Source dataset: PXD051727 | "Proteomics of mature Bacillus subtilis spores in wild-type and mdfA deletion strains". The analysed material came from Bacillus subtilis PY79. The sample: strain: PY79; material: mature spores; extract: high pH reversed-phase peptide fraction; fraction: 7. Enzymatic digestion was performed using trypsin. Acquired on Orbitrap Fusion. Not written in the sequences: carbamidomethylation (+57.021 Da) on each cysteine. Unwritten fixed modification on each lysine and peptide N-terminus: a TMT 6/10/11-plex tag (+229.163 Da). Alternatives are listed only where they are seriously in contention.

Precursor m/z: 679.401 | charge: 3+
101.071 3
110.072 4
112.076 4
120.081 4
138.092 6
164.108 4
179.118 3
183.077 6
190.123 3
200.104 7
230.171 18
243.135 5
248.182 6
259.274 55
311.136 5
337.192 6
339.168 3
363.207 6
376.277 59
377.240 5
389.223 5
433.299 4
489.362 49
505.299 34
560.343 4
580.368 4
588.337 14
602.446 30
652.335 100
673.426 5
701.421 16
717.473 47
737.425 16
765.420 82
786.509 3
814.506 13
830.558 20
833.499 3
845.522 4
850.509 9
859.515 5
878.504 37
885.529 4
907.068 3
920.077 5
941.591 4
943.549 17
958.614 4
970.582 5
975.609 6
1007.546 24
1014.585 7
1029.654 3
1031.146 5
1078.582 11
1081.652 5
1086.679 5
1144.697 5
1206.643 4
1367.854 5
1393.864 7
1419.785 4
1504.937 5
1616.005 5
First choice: FQM[+15.9949]LIEAQLDLLK
ID confidence: firm
Next best: none
Modified residues: oxidation on M3
Formula: C88[13C]8H160N18[15N]2O25S
Explained intensity: 75%
Bond coverage: 12 of 12
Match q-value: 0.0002
Protein: Septum site-determining protein DivIVA (divIVA, P71021)
Observed mass: 2035.181 Da
Order taken from the database: none
Assignments: 376.277 [y1], 489.362 [y2], 602.446 [y3], 717.473 [y4], 830.558 [y5], 958.614 [y6], 1029.654 [y7], 377.240 [b1], 505.299 [b2], 652.335 [b3], 765.420 [b4], 878.504 [b5], 1007.546 [b6], 1078.582 [b7], 1206.643 [b8], 941.591 [y6-NH3], 588.337 [b3-CH4SO], 701.421 [b4-CH4SO], 814.506 [b5-CH4SO], 943.549 [b6-CH4SO], 1014.585 [b7-CH4SO], 737.425 [a4], 850.509 [a5], 200.104 [int AQ], 243.135 [int IE], 101.071 [imm. Q], 120.081 [imm. F], 230.171 [intact tag]